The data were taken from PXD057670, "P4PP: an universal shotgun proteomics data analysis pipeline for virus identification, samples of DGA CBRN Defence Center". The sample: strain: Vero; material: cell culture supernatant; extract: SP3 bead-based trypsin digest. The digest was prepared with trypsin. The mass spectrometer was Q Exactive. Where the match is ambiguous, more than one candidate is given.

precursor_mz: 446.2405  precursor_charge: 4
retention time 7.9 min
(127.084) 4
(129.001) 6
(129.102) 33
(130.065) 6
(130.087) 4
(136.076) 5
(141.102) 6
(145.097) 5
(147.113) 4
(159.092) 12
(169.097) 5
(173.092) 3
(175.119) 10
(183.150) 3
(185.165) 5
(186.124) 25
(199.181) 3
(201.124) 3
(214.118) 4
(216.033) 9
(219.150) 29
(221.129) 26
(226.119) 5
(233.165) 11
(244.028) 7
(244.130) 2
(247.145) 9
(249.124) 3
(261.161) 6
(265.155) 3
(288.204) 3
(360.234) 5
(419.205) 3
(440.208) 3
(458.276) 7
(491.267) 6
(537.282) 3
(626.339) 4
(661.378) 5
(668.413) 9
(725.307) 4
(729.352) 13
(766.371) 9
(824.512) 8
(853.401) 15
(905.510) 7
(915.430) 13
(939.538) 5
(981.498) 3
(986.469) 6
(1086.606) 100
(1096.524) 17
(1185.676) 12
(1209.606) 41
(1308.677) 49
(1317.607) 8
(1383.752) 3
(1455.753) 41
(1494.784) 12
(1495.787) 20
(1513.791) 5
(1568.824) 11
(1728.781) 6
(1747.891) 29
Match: NVIFVIDKSGSMMGRK
Confidence: 99%
Alternative assignments: -
Precursor error: +0.1 ppm | Intensity explained: 36% | Bonds covered: 10 of 15 | Precursor neutral mass: 1780.933 Da | Stretches of unproven order: N1-V2, G10-M13, G14-R15
Explained peaks: 129.10: y1-H2O, 130.09: y1-NH3, 147.11: y1, 186.12: a2, 214.12: b2, 360.23: y3, 668.41: b6-H2O, 766.37: y7, 853.40: y8, 981.50: y9, 1096.52: y10, 1209.61: y11, 1308.68: y12, 1455.75: y13, 1568.82: y14